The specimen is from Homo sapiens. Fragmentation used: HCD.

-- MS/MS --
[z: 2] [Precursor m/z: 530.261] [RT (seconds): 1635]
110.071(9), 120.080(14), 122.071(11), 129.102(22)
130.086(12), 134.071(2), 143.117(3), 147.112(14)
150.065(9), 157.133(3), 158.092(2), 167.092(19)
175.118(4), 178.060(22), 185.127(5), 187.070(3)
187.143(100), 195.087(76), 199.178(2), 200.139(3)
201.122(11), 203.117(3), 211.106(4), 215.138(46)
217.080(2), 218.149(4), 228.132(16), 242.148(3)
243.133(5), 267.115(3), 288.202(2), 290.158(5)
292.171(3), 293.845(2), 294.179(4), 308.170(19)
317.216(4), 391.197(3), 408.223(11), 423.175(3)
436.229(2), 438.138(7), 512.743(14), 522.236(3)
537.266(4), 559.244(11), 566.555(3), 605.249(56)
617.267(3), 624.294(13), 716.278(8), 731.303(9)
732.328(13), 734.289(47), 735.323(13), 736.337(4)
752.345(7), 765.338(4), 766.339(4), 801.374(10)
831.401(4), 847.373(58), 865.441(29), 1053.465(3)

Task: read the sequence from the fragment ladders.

Precursor neutral mass is 1058.507 Da (m/z 530.261, charge state 2+).

From the C-terminus, the y series, with water plus one proton (19.018) as its origin:
y1 147.112: +128.094 = K
y2 294.179: +147.067 = F
y3 408.223: +114.044 = N
y4 537.266: +129.043 = E
y5 624.294: +87.028 = S
y6 752.345: +128.051 = Q
y7 865.441: +113.096 = L/I
Final y -> MH+: 194.07 = a gap, perhaps G + H

The b-ion series, read from the N-terminus, with a start of 1.007 (one proton):
b2 195.087: +194.080 = a gap, perhaps G + H
b3 308.170: +113.083 = L/I
b4 436.229: +128.059 = Q
b ion 766.339: +330.110 = a stretch that the mass alone does not identify
From the final b ion to the whole peptide (MH+ minus water): 275.17 = a gap, perhaps F + K

Sequence with mass gaps: [gap 194.080]LQSENFK. Any L could be I.

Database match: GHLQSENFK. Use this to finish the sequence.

GH accounts for the 194.080 gap (calc. 194.080).
Its calculated mass is 1058.515 Da, and the precursor gives 1058.507.

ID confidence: near certain, 99%
Peak annotations:
immonium H 110.071
immonium F 120.080
y1-H2O 129.102
y1-NH3 130.086
y1 147.112
a2 167.092
b2 195.087
b3-H2O 290.158
y2 294.179
b3 308.170
y3-NH3 391.197
y3 408.223
b4 436.229
y4 537.266
y5 624.294
y6-NH3 735.323
y6 752.345
b7 766.339
y7 865.441